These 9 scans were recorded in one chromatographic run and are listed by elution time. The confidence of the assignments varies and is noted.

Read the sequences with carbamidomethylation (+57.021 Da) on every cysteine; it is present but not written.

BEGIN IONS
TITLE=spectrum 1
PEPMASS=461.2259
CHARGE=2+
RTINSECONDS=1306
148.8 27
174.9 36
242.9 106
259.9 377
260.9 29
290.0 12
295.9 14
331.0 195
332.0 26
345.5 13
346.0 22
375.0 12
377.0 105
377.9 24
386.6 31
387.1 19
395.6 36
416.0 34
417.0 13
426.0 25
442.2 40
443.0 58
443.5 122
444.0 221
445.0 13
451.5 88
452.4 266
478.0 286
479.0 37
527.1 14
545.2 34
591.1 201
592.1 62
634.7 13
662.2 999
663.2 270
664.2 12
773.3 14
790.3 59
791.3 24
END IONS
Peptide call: MQALTSDR
Confidence in the match: 99%
Modified residues: none | Mass error: -1.4 ppm | Neutral mass: 920.437 Da
Ion assignments: 662.2 y6+; 259.9 b2+; 478.0 y4+; 663.2 y6+ 13C; 444.0 b4+; 591.1 y5+; 331.0 b3+; 242.9 b2-NH3+; 377.0 y3+; 592.1 y5+ 13C; 790.3 y7+; 479.0 y4+ 13C; 395.6 y7++; 174.9 y1+; 416.0 a4+; 545.2 b5+; 386.6 y7-H2O++; 426.0 b4-H2O+; 791.3 y7+ 13C; 377.9 y3+ 13C; 527.1 b5-H2O+; 445.0 b4+ 13C; 290.0 y2+

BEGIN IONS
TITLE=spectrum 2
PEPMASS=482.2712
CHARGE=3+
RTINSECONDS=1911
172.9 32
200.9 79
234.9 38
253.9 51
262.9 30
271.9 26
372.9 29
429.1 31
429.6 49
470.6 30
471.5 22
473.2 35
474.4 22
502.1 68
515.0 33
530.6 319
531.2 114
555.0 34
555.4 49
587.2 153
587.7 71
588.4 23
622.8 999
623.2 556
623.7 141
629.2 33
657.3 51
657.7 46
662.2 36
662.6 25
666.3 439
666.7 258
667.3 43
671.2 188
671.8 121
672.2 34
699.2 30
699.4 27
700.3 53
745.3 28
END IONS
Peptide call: LSALGGSELNEVKK
Confidence in the match: 30%
Other candidates: LSAIGGSELNEVKK (prob. 30%); LSALGGSEINEVKK (prob. 30%)
Mass alone cannot separate the I and L versions.
Neutral mass: 1443.792 Da
Ion assignments (first sequence): 622.8 y12++; 666.3 y13++; 530.6 y10++; 587.2 y11++

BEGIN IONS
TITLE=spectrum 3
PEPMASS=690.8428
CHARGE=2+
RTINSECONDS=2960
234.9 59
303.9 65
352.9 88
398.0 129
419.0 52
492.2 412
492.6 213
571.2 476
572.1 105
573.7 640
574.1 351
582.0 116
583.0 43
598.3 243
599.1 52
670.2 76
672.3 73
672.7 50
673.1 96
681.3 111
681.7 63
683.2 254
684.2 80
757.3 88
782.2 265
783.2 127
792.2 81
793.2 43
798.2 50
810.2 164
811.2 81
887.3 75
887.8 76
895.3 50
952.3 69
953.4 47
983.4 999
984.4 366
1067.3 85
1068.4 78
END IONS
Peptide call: YAYPESVPGEIR
Confidence in the match: 90%
Modified residues: none | Mass error: -0.8 ppm | Neutral mass: 1379.671 Da
Ion assignments: 983.4 y9+; 573.7 y10++; 571.2 y5+; 492.2 y9++; 984.4 y9+ 13C; 782.2 a7+; 683.2 a6+; 810.2 b7+; 398.0 b3+; 572.1 y5+ 13C; 757.3 y7+; 792.2 b7-H2O+; 811.2 b7+ 13C; 670.2 y6+; 681.7 p-H2O++; 234.9 b2+

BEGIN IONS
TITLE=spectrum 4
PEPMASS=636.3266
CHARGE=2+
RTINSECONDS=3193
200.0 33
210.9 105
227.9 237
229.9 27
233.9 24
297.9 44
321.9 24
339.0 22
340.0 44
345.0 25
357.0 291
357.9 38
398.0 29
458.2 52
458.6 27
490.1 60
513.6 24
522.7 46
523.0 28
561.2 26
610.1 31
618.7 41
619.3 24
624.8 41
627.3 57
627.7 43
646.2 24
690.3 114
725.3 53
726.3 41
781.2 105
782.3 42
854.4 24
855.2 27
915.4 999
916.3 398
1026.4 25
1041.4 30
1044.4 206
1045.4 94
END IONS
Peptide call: NLEPGDLDAISK
Confidence in the match: 90%
Modified residues: none | Mass error: -1.5 ppm | Neutral mass: 1270.639 Da
Ion assignments: 915.4 y9+; 916.3 y9+ 13C; 357.0 b3+; 227.9 b2+; 1044.4 y10+; 210.9 b2-NH3+; 1045.4 y10+ 13C; 627.3 p-H2O++; 458.2 y9++; 522.7 y10++; 340.0 b3-NH3+; 357.9 b3+ 13C; 200.0 a2+; 1026.4 y10-H2O+; 646.2 y6+; 854.4 b8+; 233.9 y2+; 339.0 b3-H2O+

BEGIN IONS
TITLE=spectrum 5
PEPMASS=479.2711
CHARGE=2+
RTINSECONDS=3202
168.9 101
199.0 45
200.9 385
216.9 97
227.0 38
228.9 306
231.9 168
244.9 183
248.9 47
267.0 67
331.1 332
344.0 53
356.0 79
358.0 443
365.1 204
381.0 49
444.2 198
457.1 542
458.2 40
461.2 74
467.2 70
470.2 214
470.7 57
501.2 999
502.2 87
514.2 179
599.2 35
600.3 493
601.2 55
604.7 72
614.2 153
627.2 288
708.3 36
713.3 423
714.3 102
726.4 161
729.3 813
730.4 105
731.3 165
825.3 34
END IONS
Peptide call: DIEVGIVGR
Confidence in the match: 99%
Modified residues: none | Mass error: -1.5 ppm | Neutral mass: 956.528 Da
Ion assignments: 501.2 y5+; 729.3 y7+; 457.1 b4+; 600.3 y6+; 358.0 b3+; 200.9 a2+; 331.1 y3+; 228.9 b2+; 627.2 b6+; 470.2 p-H2O++; 365.1 y7++; 444.2 y4+; 514.2 b5+; 231.9 y2+; 726.4 b7+; 730.4 y7+ 13C; 502.2 y5+ 13C; 601.2 y6+ 13C; 458.2 b4+ 13C; 708.3 b7-H2O+; 599.2 a6+; 825.3 y8-NH3+

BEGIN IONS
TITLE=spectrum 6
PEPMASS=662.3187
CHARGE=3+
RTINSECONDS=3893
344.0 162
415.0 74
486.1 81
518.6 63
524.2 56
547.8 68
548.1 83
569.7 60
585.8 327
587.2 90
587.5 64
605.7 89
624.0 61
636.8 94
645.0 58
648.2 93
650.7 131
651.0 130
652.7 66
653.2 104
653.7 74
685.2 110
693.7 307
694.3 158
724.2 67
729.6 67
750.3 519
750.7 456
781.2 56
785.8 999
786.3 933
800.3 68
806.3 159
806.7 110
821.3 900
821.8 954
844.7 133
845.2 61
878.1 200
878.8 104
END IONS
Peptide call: DDLAALNVHHDVFFSER
Confidence in the match: 99%
Modified residues: none | Mass error: -4.8 ppm | Neutral mass: 1983.934 Da
Ion assignments: 785.8 y13++; 821.8 y14++; 750.3 y12++; 585.8 y15+++; 693.7 y11++; 878.1 y15++; 344.0 b3+; 650.7 b12++; 685.2 y5+; 636.8 y10++; 587.2 y9++; 548.1 y14+++; 486.1 b5+; 415.0 b4+; 724.2 b13++; 624.0 y16+++

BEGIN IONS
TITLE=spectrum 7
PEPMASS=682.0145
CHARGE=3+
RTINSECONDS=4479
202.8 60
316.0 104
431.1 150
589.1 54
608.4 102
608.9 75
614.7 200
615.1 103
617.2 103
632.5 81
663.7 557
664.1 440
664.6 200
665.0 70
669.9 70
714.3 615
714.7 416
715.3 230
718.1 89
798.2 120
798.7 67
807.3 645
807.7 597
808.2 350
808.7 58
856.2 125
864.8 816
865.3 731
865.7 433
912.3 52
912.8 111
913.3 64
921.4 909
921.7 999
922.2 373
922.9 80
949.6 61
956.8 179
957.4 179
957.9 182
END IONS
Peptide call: MALDWTPNTNHIGIYVAK
Confidence in the match: 99%
Modified residues: none | Mass error: -1.5 ppm | Neutral mass: 2043.022 Da
Ion assignments: 921.7 y16++; 865.3 y15++; 807.3 y14++; 714.3 y13++; 663.7 y12++; 956.8 y17++; 431.1 b4+; 316.0 b3+; 617.2 b5+; 615.1 y11++; 718.1 b6+; 949.6 b17++; 202.8 b2+

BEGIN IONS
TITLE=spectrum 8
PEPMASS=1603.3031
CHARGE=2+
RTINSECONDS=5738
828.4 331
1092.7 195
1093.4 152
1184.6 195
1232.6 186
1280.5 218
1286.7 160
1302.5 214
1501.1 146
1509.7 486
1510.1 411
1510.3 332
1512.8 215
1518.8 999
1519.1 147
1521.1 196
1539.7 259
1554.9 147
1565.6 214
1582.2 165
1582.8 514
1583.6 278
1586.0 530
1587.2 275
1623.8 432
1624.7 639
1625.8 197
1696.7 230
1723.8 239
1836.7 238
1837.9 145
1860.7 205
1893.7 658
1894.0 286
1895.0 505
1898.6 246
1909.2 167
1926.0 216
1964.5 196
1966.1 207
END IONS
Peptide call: AVPQFTLQIADGAGNVNTQTSQVDNFITQK
Confidence in the match: 90%
Modified residues: none | Mass error: -4.2 ppm | Neutral mass: 3204.592 Da
Ion assignments: 1893.7 y17+; 1582.8 b16+; 1509.7 y13+; 1623.8 y14+; 1583.6 b16+ 13C; 1836.7 y16+; 1696.7 b17+; 1280.5 y11+; 1926.0 b19+; 1565.6 b16-NH3+; 1092.7 y9+; 1184.6 b11+

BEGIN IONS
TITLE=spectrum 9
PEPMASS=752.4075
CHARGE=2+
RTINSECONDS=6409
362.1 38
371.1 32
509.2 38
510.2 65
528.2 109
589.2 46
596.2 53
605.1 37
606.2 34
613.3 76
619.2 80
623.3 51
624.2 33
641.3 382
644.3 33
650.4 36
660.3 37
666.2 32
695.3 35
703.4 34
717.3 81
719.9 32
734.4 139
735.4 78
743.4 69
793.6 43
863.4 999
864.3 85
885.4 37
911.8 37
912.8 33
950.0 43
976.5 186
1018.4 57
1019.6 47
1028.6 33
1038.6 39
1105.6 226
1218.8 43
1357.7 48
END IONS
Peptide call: VGEIEIPFPDFIK
Confidence in the match: 99%
Modified residues: none | Mass error: -1.1 ppm | Neutral mass: 1502.800 Da
Ion assignments: 863.4 y7+; 641.3 b6+; 1105.6 y9+; 976.5 y8+; 528.2 b5+; 864.3 y7+ 13C; 619.2 y5+; 613.3 a6+; 743.4 p-H2O++; 510.2 b5-H2O+; 623.3 b6-H2O+; 1357.7 b12+; 1218.8 y10+; 885.4 b8+

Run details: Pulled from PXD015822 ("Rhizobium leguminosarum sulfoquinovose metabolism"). Species sampled: Rhizobium cf. leguminosarum. Conditions of this sample: material: whole cell lysate; treatment: sulfoquinovose. Cleavage enzyme: trypsin. Measured on LTQ Orbitrap Elite (CID). MS2 resolution: low (0.5 m/z tolerance).